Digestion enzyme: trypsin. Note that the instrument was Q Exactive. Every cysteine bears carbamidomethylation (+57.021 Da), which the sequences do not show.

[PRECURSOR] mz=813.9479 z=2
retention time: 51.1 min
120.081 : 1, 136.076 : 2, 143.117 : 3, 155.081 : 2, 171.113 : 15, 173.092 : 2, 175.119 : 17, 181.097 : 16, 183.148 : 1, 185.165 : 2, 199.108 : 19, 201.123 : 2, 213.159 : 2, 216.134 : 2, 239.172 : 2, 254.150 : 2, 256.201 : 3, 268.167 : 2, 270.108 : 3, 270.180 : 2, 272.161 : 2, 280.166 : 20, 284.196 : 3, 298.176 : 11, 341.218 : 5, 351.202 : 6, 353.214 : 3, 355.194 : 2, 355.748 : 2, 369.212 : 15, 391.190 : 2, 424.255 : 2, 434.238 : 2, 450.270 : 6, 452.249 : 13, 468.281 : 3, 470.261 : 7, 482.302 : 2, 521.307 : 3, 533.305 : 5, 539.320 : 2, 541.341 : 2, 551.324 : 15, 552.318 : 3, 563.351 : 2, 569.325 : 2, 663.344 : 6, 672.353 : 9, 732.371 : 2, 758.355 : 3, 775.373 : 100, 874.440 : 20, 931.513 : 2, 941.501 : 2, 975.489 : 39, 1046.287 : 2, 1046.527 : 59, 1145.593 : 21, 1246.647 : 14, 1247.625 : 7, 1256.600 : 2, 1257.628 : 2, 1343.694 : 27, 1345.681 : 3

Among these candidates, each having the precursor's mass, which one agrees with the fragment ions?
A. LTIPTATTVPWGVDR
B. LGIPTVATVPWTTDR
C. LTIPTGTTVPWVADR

LGIPTVATVPWTTDR, listed as B.

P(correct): 99%
Ion assignments:
* 775.373 = y6
* 1046.527 = y9
* 975.489 = y8
* 1343.694 = y12
* 1145.593 = y10
* 280.166 = int(PTV-H2O)
* 874.440 = y7
* 199.108 = int(PT)
* 175.119 = y1
* 181.097 = int(PT-H2O)
* 171.113 = b2
* 369.212 = int(GIPT)
* 1246.647 = y11
* 298.176 = int(PTV)
* 672.353 = y12²⁺
* 470.261 = int(PTVAT)
* 663.344 = y12-H2O²⁺
* 284.196 = b3
* 256.201 = a3
* 143.117 = a2
* 569.325 = int(PTVATV)
* 155.081 = int(AT-H2O)
* 268.167 = int(GIP)
* 563.351 = b6-H2O
* 272.161 = int(TVA)
* 482.302 = b5
* 173.092 = int(AT)
* 201.123 = int(TV)
* 254.150 = int(TVA-H2O)
* 391.190 = y3